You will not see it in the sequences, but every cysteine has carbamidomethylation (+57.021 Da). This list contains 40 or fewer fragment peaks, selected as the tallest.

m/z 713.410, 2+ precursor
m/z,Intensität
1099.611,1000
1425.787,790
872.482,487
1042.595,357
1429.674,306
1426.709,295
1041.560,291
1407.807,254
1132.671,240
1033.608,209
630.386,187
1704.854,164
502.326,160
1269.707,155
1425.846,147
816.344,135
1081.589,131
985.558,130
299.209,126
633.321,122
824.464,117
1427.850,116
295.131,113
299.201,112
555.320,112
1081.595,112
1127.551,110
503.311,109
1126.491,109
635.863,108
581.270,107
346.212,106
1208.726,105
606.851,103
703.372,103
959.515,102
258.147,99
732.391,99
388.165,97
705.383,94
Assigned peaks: 1099.611 [y10], 872.482 [y7], 1042.595 [y9], 630.386 [y5], 502.326 [y4], 1269.707 [y12], 985.558 [y8], 1081.595 [y10-H2O], 606.851 [y11^2+], 258.147 [y2-H2O]
Suggested sequence: GVGIGGINQQILEK - 0.95
Chemical formula: C62H108N18O20 | Share of listed intensity explained: 36% | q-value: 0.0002 | Neutral mass: 1424.805 Da | Order taken from the database: G1-V2, N8-Q9, I11-K14

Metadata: Biological source: Adineta vaga. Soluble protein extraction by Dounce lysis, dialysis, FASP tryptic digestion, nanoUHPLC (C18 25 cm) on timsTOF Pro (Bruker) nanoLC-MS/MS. Experimental condition: material: whole animal soluble protein extract. Enzyme used for proteolysis: trypsin. For these measurements the instrument was timsTOF Pro.